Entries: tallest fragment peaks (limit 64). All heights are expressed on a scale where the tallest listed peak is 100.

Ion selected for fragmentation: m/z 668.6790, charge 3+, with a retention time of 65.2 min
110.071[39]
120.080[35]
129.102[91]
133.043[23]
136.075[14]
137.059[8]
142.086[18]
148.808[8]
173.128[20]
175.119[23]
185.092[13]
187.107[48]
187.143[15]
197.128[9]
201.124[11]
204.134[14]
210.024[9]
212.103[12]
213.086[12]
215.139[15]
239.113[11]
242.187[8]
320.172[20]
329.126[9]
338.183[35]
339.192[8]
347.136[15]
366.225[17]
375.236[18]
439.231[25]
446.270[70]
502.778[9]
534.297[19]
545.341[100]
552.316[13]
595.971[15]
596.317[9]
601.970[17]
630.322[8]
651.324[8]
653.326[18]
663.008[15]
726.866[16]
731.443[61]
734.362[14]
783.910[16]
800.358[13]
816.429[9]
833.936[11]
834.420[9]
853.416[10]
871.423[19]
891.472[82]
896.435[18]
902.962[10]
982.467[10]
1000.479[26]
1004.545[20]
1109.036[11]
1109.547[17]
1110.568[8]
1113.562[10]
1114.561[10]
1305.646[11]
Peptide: SLHTLFGDELC(cam)K(cm)VASLR (leaning)
Measured neutral mass: 2003.015 Da
Peaks accounted for:
175.119 → y1
375.236 → y3
446.270 → y4
545.341 → y5
731.443 → y6
366.225 → y6(2+)
891.472 → y7
1004.545 → y8
502.778 → y8(2+)
1305.646 → y11
653.326 → y11(2+)
726.866 → y12(2+)
833.936 → y14(2+)
601.970 → y15(3+)
201.124 → b2
338.183 → b3
439.231 → b4
552.316 → b5
871.423 → b8
1000.479 → b9
1113.562 → b10
320.172 → b3-18
534.297 → b5-18
853.416 → b8-18
982.467 → b9-18
173.128 → a2
663.008 → p-17(3+)
187.143 → int(TL-28)
197.128 → int(TL-18)
215.139 → int(TL)
239.113 → int(HT)
347.136 → int(C(cam)K(cm))
110.071 → Imm-H
120.080 → Imm-F
133.043 → Imm-C(cam)
1114.561 → b10 13C

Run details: The sample material stems from Mus musculus. Conditions of this sample: material: keratinocytes; genotype: Cre-inducible TurboID-MAP3K1 transgenic. Protein digestion was performed with trypsin. The peptide ions were fragmented by HCD; the mass spectrometer was Orbitrap Eclipse.